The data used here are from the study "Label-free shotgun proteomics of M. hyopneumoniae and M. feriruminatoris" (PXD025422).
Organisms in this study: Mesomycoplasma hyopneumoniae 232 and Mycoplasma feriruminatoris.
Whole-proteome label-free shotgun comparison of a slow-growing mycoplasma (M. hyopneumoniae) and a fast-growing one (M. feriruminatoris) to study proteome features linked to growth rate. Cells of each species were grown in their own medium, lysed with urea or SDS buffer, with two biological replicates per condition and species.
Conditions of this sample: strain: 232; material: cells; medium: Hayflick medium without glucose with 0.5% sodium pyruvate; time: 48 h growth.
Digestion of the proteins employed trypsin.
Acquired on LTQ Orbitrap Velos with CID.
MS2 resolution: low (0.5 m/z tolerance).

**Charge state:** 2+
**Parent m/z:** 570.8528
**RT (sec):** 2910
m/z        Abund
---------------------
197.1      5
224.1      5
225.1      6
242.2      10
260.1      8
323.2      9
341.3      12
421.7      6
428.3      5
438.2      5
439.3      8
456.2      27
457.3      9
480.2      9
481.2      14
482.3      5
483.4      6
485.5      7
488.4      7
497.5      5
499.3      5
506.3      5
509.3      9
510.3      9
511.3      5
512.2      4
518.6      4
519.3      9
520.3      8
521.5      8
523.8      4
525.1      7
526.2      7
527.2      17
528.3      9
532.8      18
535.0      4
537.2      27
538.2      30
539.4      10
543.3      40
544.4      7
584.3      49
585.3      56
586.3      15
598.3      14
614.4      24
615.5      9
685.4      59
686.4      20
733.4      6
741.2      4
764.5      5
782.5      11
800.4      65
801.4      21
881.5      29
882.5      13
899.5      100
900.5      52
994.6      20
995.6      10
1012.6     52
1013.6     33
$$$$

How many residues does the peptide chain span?
The peptide has 11 residues.

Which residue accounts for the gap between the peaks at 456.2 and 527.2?
Observed difference: 71.0. Matching residue: alanine (A). Residue mass: 71.0.

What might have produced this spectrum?
KLVDAAPSVLK 99%

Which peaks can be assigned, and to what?
224.1 b2-H2O
225.1 b2-NH3
242.2 b2
260.1 y2
323.2 b3-H2O
341.3 b3
438.2 b4-H2O
439.3 b4-NH3
456.2 b4
457.3 b4 isotope
499.3 a5
509.3 b5-H2O
527.2 b5
543.3 y5
544.4 y5 isotope
598.3 b6
614.4 y6
615.5 y6 isotope
685.4 y7
686.4 y7 isotope
764.5 b8-H2O
782.5 b8
800.4 y8
801.4 y8 isotope
881.5 b9
882.5 b9 isotope
899.5 y9
900.5 y9 isotope
994.6 b10
1012.6 y10
1013.6 y10 isotope